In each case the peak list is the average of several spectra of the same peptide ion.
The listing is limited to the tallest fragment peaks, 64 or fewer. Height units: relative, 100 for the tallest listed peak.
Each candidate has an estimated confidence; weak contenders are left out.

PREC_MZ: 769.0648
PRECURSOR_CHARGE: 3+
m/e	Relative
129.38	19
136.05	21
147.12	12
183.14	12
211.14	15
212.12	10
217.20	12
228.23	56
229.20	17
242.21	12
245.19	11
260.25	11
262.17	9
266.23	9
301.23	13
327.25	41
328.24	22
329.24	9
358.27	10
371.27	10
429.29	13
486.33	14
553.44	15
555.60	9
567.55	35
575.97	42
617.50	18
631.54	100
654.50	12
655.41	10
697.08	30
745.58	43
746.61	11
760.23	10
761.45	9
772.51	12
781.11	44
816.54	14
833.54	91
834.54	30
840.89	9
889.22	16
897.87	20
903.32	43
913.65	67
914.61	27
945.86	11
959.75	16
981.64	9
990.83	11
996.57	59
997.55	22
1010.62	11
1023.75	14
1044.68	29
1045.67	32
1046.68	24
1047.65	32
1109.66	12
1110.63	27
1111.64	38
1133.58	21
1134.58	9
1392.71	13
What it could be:
1. RLPTSYDYHQMPAPFIQIK [99%]
PTMs: none
Molecular formula: C107H161N27O28S
Calculated mass: 2304.1725 Da
Share of listed intensity explained: 52%
Backbone bonds with an ion: 12 of 18
Order not shown by the fragments: R1-D7
Peak labels: 147.12: y1, 260.25: y2, 371.27: y3-17, 553.44: b14^3, 567.55: b9^2, 631.54: b10^2, 697.08: b11^2, 745.58: y6, 746.61: y6 isotope, 781.11: b13^2, 816.54: y7, 833.54: b7, 834.54: b7 isotope, 903.32: b15^2, 913.65: y8, 914.61: y8 isotope, 959.75: b16^2, 996.57: b8, 997.55: b8 isotope, 1023.75: b17^2, 1044.68: y9, 1133.58: b9, 1134.58: b9 isotope, 1392.71: b11

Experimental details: Organism of origin: Zea mays. For these spectra the fragmentation method was HCD. Fragment masses are of low resolution, good to about 0.5 m/z.